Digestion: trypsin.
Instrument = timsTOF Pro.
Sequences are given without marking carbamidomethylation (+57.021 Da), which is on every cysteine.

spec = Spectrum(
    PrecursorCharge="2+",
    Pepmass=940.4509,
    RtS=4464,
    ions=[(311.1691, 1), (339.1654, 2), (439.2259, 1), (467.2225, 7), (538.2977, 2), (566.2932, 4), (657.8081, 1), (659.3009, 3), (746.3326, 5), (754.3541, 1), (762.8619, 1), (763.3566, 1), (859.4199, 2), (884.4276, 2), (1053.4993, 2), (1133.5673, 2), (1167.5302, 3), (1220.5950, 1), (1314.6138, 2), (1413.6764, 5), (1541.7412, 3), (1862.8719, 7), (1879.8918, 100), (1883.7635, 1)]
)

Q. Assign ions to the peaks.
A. 659.3009: y5, 746.3326: y6, 859.4199: y7, 1053.4993: y9, 1167.5302: y10, 1314.6138: y11, 657.8081: y11^2, 1413.6764: y12, 1541.7412: y13, 339.1654: b3, 467.2225: b4, 566.2932: b5, 884.4276: b8, 762.8619: y13-NH3^2, 311.1691: a3, 439.2259: a4, 538.2977: a5, 1879.8918: parent, 763.3566: y13-NH3^2 M+1

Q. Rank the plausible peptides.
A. [Gln->pyro-Glu]-QNIQVFNGHLSYSDFK
Match probability: 0.99